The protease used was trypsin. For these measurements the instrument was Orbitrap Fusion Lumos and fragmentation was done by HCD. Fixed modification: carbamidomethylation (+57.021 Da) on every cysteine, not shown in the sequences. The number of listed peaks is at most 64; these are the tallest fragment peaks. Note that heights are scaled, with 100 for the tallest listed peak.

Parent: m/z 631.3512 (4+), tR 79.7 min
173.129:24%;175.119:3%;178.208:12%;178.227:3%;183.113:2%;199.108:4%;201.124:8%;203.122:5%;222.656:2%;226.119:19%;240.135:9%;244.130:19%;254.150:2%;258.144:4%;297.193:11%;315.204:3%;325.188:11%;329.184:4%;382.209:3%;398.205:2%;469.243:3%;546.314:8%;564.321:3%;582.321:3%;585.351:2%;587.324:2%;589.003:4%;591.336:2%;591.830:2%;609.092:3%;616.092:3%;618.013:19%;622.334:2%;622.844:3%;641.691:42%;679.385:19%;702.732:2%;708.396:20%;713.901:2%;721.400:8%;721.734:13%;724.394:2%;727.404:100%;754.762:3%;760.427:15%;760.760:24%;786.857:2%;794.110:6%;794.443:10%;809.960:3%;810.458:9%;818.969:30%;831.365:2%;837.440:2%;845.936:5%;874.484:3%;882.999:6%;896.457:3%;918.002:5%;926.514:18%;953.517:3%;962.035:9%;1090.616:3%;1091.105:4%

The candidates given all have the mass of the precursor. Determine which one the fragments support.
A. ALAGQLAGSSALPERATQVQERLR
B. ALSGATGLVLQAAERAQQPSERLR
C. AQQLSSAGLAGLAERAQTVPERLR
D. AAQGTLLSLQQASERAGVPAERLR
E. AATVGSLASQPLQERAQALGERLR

Answer: E, AATVGSLASQPLQERAQALGERLR. The matched b and y ions number 2 for A, 6 for B, 3 for C, 3 for D and 18 for E.

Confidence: 0.99
Peak assignments: [(173.129, "internal TV-CO"), (175.119, "y1"), (183.113, "internal TV-H2O"), (201.124, "internal TV"), (222.656, "y3++"), (226.119, "b3-H2O"), (240.135, "internal TVG-H2O"), (244.130, "b3"), (258.144, "internal TVG"), (325.188, "b4-H2O"), (329.184, "internal ATVG"), (382.209, "b5-H2O"), (469.243, "b6-H2O"), (546.314, "y14+++"), (582.321, "b7-H2O"), (585.351, "y10++"), (589.003, "y15+++"), (618.013, "y16+++"), (641.691, "y17+++"), (679.385, "y18+++"), (708.396, "y19+++"), (713.901, "y12++"), (727.404, "y20+++"), (760.427, "y21+++"), (760.760, "y21+++ iso1"), (794.110, "y22+++"), (794.443, "y22+++ iso1"), (809.960, "y14-H2O++"), (810.458, "y14-NH3++"), (818.969, "y14++"), (874.484, "y15-NH3++"), (882.999, "y15++"), (918.002, "y16-NH3++"), (926.514, "y16++"), (953.517, "y17-NH3++"), (962.035, "y17++")]